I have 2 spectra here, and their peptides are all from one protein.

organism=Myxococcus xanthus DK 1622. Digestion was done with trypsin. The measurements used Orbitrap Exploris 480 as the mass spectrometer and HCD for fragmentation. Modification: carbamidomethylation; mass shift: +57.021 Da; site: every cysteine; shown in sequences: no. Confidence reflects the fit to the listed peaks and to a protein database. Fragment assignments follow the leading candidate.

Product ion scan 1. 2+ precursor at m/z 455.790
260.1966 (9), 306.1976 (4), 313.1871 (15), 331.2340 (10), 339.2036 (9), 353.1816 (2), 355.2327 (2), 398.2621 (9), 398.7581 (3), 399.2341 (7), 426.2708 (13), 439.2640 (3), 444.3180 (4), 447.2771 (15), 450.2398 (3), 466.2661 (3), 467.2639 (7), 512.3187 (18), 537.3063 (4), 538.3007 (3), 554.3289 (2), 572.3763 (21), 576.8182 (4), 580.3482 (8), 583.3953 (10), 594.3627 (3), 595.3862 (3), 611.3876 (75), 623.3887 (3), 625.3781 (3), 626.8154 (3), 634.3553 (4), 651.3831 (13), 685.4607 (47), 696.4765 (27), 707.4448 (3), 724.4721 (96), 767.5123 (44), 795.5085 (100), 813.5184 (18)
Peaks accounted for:
  260.1966 y2
  331.2340 y3
  444.3180 y4
  572.3763 y6
  685.4607 y7
  813.5184 y8
  339.2036 b3
  467.2639 b5
  580.3482 b6
  651.3831 b7
  634.3553 b7-NH3
  439.2640 a5
  623.3887 a7
  447.2771 parent-NH3 2+
  313.1871 GAIA internal
  355.2327 LGAI internal
Best hit: PQLGAIAIK (99%)

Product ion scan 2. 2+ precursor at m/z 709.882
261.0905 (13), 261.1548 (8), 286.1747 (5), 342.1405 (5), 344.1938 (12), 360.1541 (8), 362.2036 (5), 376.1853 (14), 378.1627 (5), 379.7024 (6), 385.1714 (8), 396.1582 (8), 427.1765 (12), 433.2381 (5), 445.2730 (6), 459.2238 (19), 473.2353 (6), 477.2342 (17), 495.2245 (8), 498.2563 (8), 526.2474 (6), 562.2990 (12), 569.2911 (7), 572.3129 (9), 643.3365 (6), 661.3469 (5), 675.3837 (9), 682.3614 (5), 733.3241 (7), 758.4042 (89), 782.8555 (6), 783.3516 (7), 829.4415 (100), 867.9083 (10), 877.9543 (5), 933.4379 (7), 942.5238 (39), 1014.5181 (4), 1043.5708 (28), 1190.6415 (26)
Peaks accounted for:
  261.1548 y2
  445.2730 y4
  379.7024 y7 2+
  829.4415 y8
  942.5238 y9
  1043.5708 y10
  1190.6415 y11
  376.1853 b3
  477.2342 b4
  661.3469 b6
  758.4042 b7
  459.2238 b4-H2O
  572.3129 b5-H2O
  643.3365 b6-H2O
  286.1747 TIA internal
  344.1938 FTI-H2O internal
  360.1541 EFT-H2O internal
  362.2036 FTI internal
  378.1627 EFT internal
  385.1714 APTD internal
  498.2563 PTDAI internal
Best hit: VEFTIAPTDAINK (99%)

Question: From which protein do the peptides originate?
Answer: acetyl-CoA C-acetyltransferase (MXAN_3791, Q1D5V0).

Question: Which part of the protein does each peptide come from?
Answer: PQLGAIAIK (28-36), VEFTIAPTDAINK (288-300).

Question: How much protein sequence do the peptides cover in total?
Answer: A total of 22 of 393 residues (6%).